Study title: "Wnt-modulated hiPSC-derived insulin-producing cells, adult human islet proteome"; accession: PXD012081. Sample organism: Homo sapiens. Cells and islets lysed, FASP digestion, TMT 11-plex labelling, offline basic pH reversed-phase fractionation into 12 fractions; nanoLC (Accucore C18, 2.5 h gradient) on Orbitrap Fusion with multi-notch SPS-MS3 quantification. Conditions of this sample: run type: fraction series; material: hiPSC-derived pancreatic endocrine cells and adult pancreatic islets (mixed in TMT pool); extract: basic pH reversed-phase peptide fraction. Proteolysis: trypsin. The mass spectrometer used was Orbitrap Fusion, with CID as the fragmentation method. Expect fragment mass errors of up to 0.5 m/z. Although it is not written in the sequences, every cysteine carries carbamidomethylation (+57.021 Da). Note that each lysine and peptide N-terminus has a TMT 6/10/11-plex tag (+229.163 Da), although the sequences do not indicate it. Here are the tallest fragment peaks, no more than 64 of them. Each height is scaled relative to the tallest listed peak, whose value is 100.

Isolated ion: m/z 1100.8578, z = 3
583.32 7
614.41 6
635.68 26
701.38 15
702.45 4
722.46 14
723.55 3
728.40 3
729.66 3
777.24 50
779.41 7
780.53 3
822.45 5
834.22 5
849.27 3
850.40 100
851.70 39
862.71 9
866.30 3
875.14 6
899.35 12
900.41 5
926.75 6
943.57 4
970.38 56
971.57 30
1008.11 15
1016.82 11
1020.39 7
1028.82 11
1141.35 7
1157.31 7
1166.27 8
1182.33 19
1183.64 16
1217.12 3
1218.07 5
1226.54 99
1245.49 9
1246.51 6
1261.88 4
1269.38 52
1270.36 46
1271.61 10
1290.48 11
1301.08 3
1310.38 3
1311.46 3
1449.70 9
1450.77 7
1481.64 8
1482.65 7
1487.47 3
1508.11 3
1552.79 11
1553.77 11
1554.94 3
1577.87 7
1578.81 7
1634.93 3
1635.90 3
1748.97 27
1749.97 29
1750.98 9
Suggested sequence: GPP[+15.9949]GPAGAP[+15.9949]GPQGFQGNPGEP[+15.9949]GEP[+15.9949]GVSGPMGPR
Confidence: medium
Observed mass: 3299.552 Da
Fragment ions:
y6: 614.41
y7 +S: 701.38
y10 +P[+15.9949]GV: 970.38
y13 +P[+15.9949]GE: 1269.38
y13 2+: 635.68
y15 2+ +GE: 728.40
y16 +P: 1552.79
y16 2+: 777.24
y17 2+ +N: 834.22
y18 2+ +G: 862.71
y19 2+ +Q: 926.75
y21 2+ +GF: 1028.82
y23 2+ +PQ: 1141.35
y25 2+ +P[+15.9949]G: 1226.54
y26 2+ +A: 1261.88
y27 2+ +G: 1290.48
b6: 722.46
b7 +G: 779.41
b8 +A: 850.40
b12: 1245.49
b14 +GF: 1449.70
b15 +Q: 1577.87
b16 +G: 1634.93
b17 +N: 1748.97
b17 2+: 875.14
b20 2+ +PGE: 1016.82
b23 2+ +P[+15.9949]GE: 1166.27
y25-H2O 2+: 1217.12
b23-H2O 2+: 1157.31
y7 isotope: 702.45
b6 isotope: 723.55
b7 isotope: 780.53
y10 isotope: 971.57
b12 isotope: 1246.51
y13 isotope: 1270.36
b14 isotope: 1450.77
y16 isotope: 1553.77
b15 isotope: 1578.81
b16 isotope: 1635.90
b17 isotope: 1749.97